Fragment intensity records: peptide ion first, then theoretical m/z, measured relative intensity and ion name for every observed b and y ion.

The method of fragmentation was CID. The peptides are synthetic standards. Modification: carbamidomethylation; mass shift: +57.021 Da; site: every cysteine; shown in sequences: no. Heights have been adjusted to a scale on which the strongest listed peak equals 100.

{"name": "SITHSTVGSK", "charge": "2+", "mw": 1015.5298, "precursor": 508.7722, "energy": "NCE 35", "msms": [[147.113, 1, "y1"], [201.123, 10, "b2"], [234.145, 2, "y2"], [246.145, 1, "y5^2+"], [291.166, 6, "y3"], [302.171, 5, "b3"], [314.158, 1, "b6^2+"], [358.190, 16, "y7^2+"], [390.235, 4, "y4"], [392.203, 1, "b8^2+"], [408.714, 100, "y8^2+"], [435.719, 1, "b9^2+"], [439.230, 6, "b4"], [465.256, 4, "y9^2+"], [491.282, 11, "y5"], [526.262, 2, "b5"], [578.314, 29, "y6"], [627.310, 2, "b6"], [715.373, 23, "y7"], [726.378, 3, "b7"], [783.400, 2, "b8"], [816.421, 43, "y8"], [870.432, 4, "b9"], [929.505, 1, "y9"]]}

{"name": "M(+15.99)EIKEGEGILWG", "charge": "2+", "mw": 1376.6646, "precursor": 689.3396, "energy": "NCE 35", "msms": [[262.119, 19, "y2"], [277.085, 3, "b2"], [375.203, 15, "y3"], [390.169, 7, "b3"], [417.189, 1, "b7^2+"], [488.287, 2, "y4"], [494.759, 1, "y9^2+"], [502.242, 6, "b9^2+"], [518.264, 1, "b4"], [545.308, 4, "y5"], [551.301, 1, "y10^2+"], [558.784, 29, "b10^2+"], [647.307, 3, "b5"], [651.824, 100, "b11^2+"], [674.351, 1, "y6"], [704.328, 2, "b6"], [731.372, 2, "y7"], [833.371, 6, "b7"], [860.415, 3, "y8"], [890.392, 3, "b8"], [988.510, 9, "y9"], [1003.477, 39, "b9"], [1101.594, 4, "y10"], [1116.561, 71, "b10"], [1230.636, 1, "y11"]]}

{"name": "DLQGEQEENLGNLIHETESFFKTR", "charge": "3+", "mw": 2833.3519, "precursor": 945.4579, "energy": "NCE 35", "msms": [[276.167, 1, "y2"], [276.169, 1, "y4^2+"], [357.177, 6, "b3"], [404.262, 3, "y3"], [414.198, 6, "b4"], [508.264, 5, "y8^2+"], [543.241, 10, "b5"], [551.330, 5, "y4"], [572.785, 7, "y9^2+"], [641.315, 51, "y10^2+"], [671.299, 6, "b6"], [697.857, 9, "y11^2+"], [698.398, 21, "y5"], [754.399, 18, "y12^2+"], [785.430, 14, "y6"], [800.342, 11, "b7"], [811.420, 30, "y13^2+"], [845.905, 4, "b15^2+"], [896.473, 46, "y15^2+"], [910.427, 5, "b16^2+"], [914.473, 17, "y7"], [929.385, 9, "b8"], [953.495, 34, "y16^2+"], [960.950, 2, "b17^2+"], [1015.521, 14, "y8"], [1018.016, 30, "y17^2+"], [1025.472, 2, "b18^2+"], [1043.428, 3, "b9"], [1082.537, 100, "y18^2+"], [1144.563, 9, "y9"], [1156.512, 13, "b10"], [1211.088, 39, "y20^2+"], [1213.533, 5, "b11"], [1216.056, 2, "b21^2+"], [1280.104, 1, "b22^2+"], [1281.622, 12, "y10"], [1327.576, 2, "b12"], [1330.627, 2, "b23^2+"], [1394.706, 3, "y11"], [1440.660, 3, "b13"], [1507.790, 1, "y12"], [1553.744, 3, "b14"], [1621.833, 1, "y13"], [1678.855, 1, "y14"], [1690.803, 1, "b15"], [1791.939, 1, "y15"], [1819.846, 1, "b16"], [1920.893, 1, "b17"]]}

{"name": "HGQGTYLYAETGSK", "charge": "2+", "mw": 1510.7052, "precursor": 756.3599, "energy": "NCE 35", "msms": [[234.145, 4, "y2"], [291.166, 12, "y3"], [323.146, 8, "b3"], [378.182, 1, "y7^2+"], [379.185, 1, "b7^2+"], [380.168, 5, "b4"], [392.214, 51, "y4"], [460.717, 3, "b8^2+"], [481.215, 9, "b5"], [496.235, 3, "b9^2+"], [516.256, 1, "y9^2+"], [521.257, 21, "y5"], [560.757, 1, "b10^2+"], [592.294, 49, "y6"], [611.280, 3, "b11^2+"], [639.791, 1, "b12^2+"], [644.279, 18, "b6"], [659.320, 2, "y12^2+"], [683.307, 2, "b13^2+"], [687.830, 10, "y13^2+"], [755.357, 1, "y7"], [757.363, 2, "b7"], [868.441, 44, "y8"], [920.426, 39, "b8"], [991.463, 25, "b9"], [1031.504, 48, "y9"], [1120.506, 54, "b10"], [1132.552, 18, "y10"], [1189.573, 100, "y11"], [1221.553, 13, "b11"], [1278.575, 10, "b12"], [1317.632, 86, "y12"], [1365.607, 13, "b13"], [1374.654, 84, "y13"]]}

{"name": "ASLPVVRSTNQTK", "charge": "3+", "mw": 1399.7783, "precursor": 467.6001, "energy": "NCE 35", "msms": [[147.113, 1, "y1"], [159.076, 2, "b2"], [248.160, 1, "y2"], [272.160, 2, "b3"], [296.158, 1, "y5^2+"], [362.229, 1, "b7^2+"], [369.213, 1, "b4"], [376.219, 1, "y3"], [405.745, 1, "b8^2+"], [417.725, 1, "y7^2+"], [490.262, 1, "y4"], [513.291, 1, "b10^2+"], [516.793, 1, "y9^2+"], [565.320, 100, "y10^2+"], [567.350, 1, "b6"], [577.320, 1, "b11^2+"], [591.310, 1, "y5"], [621.862, 27, "y11^2+"], [665.378, 5, "y12^2+"], [678.342, 1, "y6"], [723.451, 1, "b7"], [810.483, 1, "b8"]]}